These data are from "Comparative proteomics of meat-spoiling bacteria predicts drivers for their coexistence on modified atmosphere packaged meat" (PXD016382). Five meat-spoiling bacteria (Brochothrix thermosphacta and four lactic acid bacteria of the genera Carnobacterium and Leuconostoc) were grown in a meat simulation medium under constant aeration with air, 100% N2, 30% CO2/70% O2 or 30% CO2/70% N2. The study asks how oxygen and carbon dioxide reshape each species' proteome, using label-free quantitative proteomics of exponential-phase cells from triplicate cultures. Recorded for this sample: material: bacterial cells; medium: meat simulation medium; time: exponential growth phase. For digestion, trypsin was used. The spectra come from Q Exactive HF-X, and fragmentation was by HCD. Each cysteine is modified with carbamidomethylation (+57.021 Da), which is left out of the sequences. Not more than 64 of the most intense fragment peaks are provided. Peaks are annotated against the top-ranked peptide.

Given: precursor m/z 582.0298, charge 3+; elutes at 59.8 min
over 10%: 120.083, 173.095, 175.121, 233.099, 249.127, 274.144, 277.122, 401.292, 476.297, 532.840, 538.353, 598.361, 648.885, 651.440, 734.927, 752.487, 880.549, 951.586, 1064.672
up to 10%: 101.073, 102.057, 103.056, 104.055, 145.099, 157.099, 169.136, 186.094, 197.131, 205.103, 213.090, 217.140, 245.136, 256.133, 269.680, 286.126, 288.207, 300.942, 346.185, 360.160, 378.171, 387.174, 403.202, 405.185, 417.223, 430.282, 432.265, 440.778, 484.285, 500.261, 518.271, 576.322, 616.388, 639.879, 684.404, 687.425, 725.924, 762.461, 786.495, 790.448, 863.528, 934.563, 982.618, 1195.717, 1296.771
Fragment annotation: {"y1": 175.121, "y4": 430.282, "y6": 616.388, "y7": 687.425, "y8": 786.495, "y10": 982.618, "b7": 762.461, "a1": 102.057}
Interpretation: EHGIIVIPVVASVALAR
Est. probability: 0.90
Also possible: n/a
Formula: C80H138N22O21; Monoisotopic mass: 1743.0407 Da; Precursor mass error: +15.4 ppm; Explained intensity: 8%; Bonds covered: 6 of 16; Source protein: Probable nitronate monooxygenase (fabK, A0A2R8A060); Stretches of unproven order: E1-I7, P8-V9, S12-V13, A14-A16
Apparently also in the isolation window: FETATMLAQTIHLLR, charge 3, m/z 582.33; its peaks: b2 277.122, y2 288.207, b3 378.171, y3 401.292, y4 538.353, y5 651.440, y6 752.487, y7 880.549, y8 951.586, y9 1064.672, y10 1195.717, y11 1296.771